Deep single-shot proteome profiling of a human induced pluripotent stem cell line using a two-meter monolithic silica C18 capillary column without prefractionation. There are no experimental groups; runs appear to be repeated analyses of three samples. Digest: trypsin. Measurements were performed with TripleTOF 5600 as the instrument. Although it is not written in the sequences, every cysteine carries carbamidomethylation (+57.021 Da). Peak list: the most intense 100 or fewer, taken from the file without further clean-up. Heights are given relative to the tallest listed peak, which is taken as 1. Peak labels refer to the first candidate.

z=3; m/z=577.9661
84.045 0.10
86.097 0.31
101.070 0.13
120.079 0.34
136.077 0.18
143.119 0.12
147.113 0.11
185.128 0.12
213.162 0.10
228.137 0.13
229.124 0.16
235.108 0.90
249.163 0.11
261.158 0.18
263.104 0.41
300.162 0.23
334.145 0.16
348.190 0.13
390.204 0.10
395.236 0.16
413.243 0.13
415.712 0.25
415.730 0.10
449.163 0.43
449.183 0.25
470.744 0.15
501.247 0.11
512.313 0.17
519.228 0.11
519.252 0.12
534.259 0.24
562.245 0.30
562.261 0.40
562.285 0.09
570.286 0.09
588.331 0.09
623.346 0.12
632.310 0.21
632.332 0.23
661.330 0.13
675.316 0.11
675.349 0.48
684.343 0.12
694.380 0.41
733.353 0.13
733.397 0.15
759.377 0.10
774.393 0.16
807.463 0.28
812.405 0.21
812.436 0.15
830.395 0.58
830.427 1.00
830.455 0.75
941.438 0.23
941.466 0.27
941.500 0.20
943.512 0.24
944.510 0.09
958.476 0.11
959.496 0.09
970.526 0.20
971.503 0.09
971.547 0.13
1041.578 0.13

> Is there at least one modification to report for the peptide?
No reportable modification.

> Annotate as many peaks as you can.
147.113 [y1 +K], 261.158 [y2 +N], 390.204 [y3 +E], 632.332 [y5 +LE], 830.427 [y7 +PT], 415.712 [y7^2+], 958.476 [y8 +Q], 263.104 [b2 +DF], 334.145 [b3 +A], 449.163 [b4 +D], 562.245 [b5 +I], 675.349 [b6 +L], 774.393 [b7 +V], 812.405 [y7-H2O], 941.466 [y8-NH3], 470.744 [y8-H2O^2+], 235.108 [a2], 534.259 [a5], 413.243 [int. ADIL], 84.045 [E-H2O immonium], 86.097 [L/I immonium], 101.070 [Q immonium], 120.079 [F immonium]

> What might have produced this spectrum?
DFADILVQPTLEENK
Assignment confidence: 99%

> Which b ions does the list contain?
b2, b3, b4, b5, b6 and b7.

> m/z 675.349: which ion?
Assignment for m/z 675.349: b6, i.e. the first 6 residues (DFADIL), charge 1+.

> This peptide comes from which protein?
Midasin (MDN1, Q9NU22), residues 3584 to 3598.

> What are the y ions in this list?
y1, y2, y3, y5, y7 and y8.